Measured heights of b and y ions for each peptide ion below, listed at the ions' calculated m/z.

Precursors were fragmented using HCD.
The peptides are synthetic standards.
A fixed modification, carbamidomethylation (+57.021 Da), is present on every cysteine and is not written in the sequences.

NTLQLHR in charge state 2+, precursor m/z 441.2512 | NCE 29
175.119 (0.29)[y(1)] 216.098 (0.39)[b(2)] 277.164 (0.03)[y(4)++] 312.178 (0.30)[y(2)] 329.182 (0.08)[b(3)] 333.706 (0.15)[y(5)++] 384.230 (0.15)[y(6)++] 425.262 (0.47)[y(3)] 457.241 (0.04)[b(4)] 553.320 (1.00)[y(4)]
570.325 (0.01)[b(5)] 666.405 (0.86)[y(5)] 767.452 (0.09)[y(6)]

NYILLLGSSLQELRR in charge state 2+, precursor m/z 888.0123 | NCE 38
175.119 (0.28)[y(1)] 278.114 (0.84)[b(2)] 331.220 (0.02)[y(2)] 391.198 (1.00)[b(3)] 444.304 (0.08)[y(3)] 494.780 (0.02)[y(8)++] 504.282 (0.30)[b(4)] 523.291 (0.05)[y(9)++] 573.347 (0.02)[y(4)] 579.833 (0.06)[y(10)++]
617.366 (0.08)[b(5)] 636.375 (0.07)[y(11)++] 692.917 (0.11)[y(12)++] 701.405 (0.01)[y(5)] 730.450 (0.01)[b(6)] 749.459 (0.10)[y(13)++] 830.991 (0.04)[y(14)++] 901.521 (0.02)[y(7)] 988.553 (0.04)[y(8)] 1045.575 (0.22)[y(9)]
1158.659 (0.16)[y(10)] 1271.743 (0.10)[y(11)] 1384.827 (0.08)[y(12)] 1497.911 (0.02)[y(13)] 1600.906 (0.03)[b(14)]

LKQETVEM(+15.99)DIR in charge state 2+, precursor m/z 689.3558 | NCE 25
175.119 (0.23)[y(1)] 242.186 (0.59)[b(2)] 288.203 (0.30)[y(2)] 370.245 (0.28)[b(3)] 403.230 (0.04)[y(3)] 440.216 (0.13)[y(7)++] 499.287 (0.06)[b(4)] 550.265 (0.19)[y(4)] 568.766 (0.26)[y(9)++] 632.814 (0.65)[y(10)++]
679.308 (0.31)[y(5)] 778.376 (0.19)[y(6)] 879.424 (0.46)[y(7)] 1008.467 (0.49)[y(8)] 1090.509 (0.14)[b(9)] 1136.525 (1.00)[y(9)]

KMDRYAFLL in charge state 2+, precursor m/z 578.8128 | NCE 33
132.102 (0.23)[y(1)] 245.186 (0.25)[y(2)] 260.143 (0.01)[b(2)] 347.671 (0.01)[b(5)++] 375.170 (0.03)[b(3)] 383.189 (0.15)[b(6)++] 456.723 (0.55)[b(7)++] 513.266 (0.30)[b(8)++] 531.271 (0.07)[b(4)] 694.334 (0.05)[b(5)]
765.371 (0.30)[b(6)] 782.456 (0.09)[y(6)] 897.483 (0.28)[y(7)] 912.440 (1.00)[b(7)] 1025.524 (0.28)[b(8)] 1028.523 (0.45)[y(8)]

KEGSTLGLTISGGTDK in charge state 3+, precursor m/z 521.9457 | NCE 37
147.113 (0.09)[y(1)] 258.145 (0.02)[b(2)] 262.140 (0.16)[y(2)] 315.166 (0.03)[b(3)] 337.179 (0.01)[b(7)++] 363.187 (0.08)[y(3)] 402.198 (0.05)[b(4)] 420.209 (0.10)[y(4)] 444.245 (0.04)[b(9)++] 477.230 (0.33)[y(5)]
503.246 (0.12)[b(5)] 564.262 (1.00)[y(6)] 616.330 (0.08)[b(6)] 673.352 (0.33)[b(7)] 677.346 (0.27)[y(7)] 778.394 (0.21)[y(8)] 786.436 (0.13)[b(8)] 887.483 (0.08)[b(9)] 891.478 (0.01)[y(9)] 948.500 (0.03)[y(10)]

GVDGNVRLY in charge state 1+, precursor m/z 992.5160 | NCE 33
295.165 (0.01)[y(2)] 443.188 (0.05)[b(5)] 451.266 (0.03)[y(3)] 542.257 (0.06)[b(6)] 550.335 (0.04)[y(4)] 698.358 (0.18)[b(7)] 721.399 (1.00)[y(6)] 811.442 (0.06)[b(8)] 836.426 (0.02)[y(7)]

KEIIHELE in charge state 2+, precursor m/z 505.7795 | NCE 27
148.060 (0.35)[y(1)] 258.145 (0.06)[b(2)] 261.145 (0.42)[y(2)] 311.190 (0.15)[b(5)++] 371.229 (0.11)[b(3)] 375.711 (1.00)[b(6)++] 390.187 (0.06)[y(3)] 432.253 (0.92)[b(7)++] 484.313 (0.13)[b(4)] 527.246 (0.28)[y(4)]
621.372 (0.17)[b(5)] 640.330 (0.08)[y(5)] 750.414 (0.24)[b(6)] 753.414 (0.12)[y(6)] 863.499 (0.05)[b(7)] 882.457 (0.17)[y(7)]

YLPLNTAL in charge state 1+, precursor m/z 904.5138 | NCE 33
203.139 (0.04)[y(2)] 277.155 (0.28)[b(2)] 374.207 (0.28)[b(3)] 418.230 (0.10)[y(4)] 487.292 (0.05)[b(4)] 601.334 (0.06)[b(5)] 628.366 (1.00)[y(6)] 702.382 (0.04)[b(6)] 741.451 (0.06)[y(7)]

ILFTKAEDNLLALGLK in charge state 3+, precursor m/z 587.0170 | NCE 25
147.113 (0.02)[y(1)] 227.175 (0.21)[b(2)] 307.715 (0.01)[y(6)++] 317.218 (0.04)[y(3)] 374.244 (0.01)[b(3)] 430.302 (0.04)[y(4)] 501.340 (0.12)[y(5)] 516.772 (0.03)[b(9)++] 573.314 (0.03)[b(10)++] 614.424 (0.14)[y(6)]
629.856 (0.03)[b(11)++] 642.880 (0.07)[y(12)++] 693.404 (0.11)[y(13)++] 727.508 (0.02)[y(7)] 766.938 (1.00)[y(14)++] 823.480 (0.21)[y(15)++] 841.551 (0.03)[y(8)] 1032.536 (0.06)[b(9)] 1085.620 (0.02)[y(10)] 1145.620 (0.03)[b(10)]
1156.657 (0.03)[y(11)]

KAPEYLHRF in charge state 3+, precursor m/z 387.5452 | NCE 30
166.086 (0.02)[y(1)] 200.139 (0.06)[b(2)] 230.127 (0.20)[y(3)++] 286.669 (0.07)[y(4)++] 322.187 (0.22)[y(2)] 368.200 (0.08)[y(5)++] 426.235 (0.10)[b(4)] 432.722 (0.07)[y(6)++] 459.246 (1.00)[y(3)] 481.248 (0.82)[y(7)++]
516.767 (0.16)[y(8)++] 572.330 (0.40)[y(4)] 589.298 (0.07)[b(5)] 735.394 (0.51)[y(5)] 864.436 (0.36)[y(6)] 961.489 (0.03)[y(7)]